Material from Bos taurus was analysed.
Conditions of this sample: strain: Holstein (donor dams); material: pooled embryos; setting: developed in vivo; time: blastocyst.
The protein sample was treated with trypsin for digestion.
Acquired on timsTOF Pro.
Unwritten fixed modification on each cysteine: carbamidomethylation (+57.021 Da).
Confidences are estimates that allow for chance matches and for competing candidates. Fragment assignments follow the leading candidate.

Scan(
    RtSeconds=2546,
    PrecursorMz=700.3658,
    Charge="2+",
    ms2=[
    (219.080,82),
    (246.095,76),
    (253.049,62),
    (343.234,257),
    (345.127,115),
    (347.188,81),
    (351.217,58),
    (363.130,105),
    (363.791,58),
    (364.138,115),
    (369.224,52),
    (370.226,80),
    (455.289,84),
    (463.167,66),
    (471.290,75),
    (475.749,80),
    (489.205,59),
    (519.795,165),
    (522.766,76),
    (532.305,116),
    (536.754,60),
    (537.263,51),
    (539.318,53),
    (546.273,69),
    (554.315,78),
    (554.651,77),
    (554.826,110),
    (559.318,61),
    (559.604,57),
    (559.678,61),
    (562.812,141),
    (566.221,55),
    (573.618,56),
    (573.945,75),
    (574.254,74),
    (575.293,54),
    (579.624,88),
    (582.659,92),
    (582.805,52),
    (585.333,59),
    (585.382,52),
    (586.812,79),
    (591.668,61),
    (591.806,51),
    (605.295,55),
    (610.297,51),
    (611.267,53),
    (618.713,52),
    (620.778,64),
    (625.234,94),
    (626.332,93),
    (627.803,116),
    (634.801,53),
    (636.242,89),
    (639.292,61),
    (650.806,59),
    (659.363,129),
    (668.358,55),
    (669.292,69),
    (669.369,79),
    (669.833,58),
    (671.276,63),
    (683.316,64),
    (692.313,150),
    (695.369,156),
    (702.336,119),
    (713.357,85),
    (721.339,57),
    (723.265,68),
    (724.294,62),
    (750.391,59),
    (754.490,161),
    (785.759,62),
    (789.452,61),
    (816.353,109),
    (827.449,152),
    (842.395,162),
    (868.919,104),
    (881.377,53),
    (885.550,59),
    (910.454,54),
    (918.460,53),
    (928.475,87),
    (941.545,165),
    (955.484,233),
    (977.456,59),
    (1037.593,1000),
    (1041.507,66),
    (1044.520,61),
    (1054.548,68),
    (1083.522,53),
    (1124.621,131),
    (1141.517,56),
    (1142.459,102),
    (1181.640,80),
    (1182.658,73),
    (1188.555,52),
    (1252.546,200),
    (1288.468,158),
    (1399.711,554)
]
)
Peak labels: [(343.234, "y3 +PVK"), (471.290, "y4 +Q"), (754.490, "y7 +GLL"), (1037.593, "y10 +PGE"), (1124.621, "y11 +S"), (562.812, "y11 2+"), (1181.640, "y12 +G"), (219.080, "b2 +M(+15.99)A"), (363.130, "b4 +GS"), (816.353, "b9"), (369.224, "y7-NH3 2+"), (554.315, "y11-NH3 2+"), (582.805, "y12-NH3 2+"), (345.127, "b4-H2O"), (1399.711, "precursor")]
Possible identities:
1) M(+15.99)AGSPGEGLLQPVK (almost certain)
Chemical formula: C60H102N16O20S
Theoretical neutral mass: 1398.7177 Da
Species: Bos taurus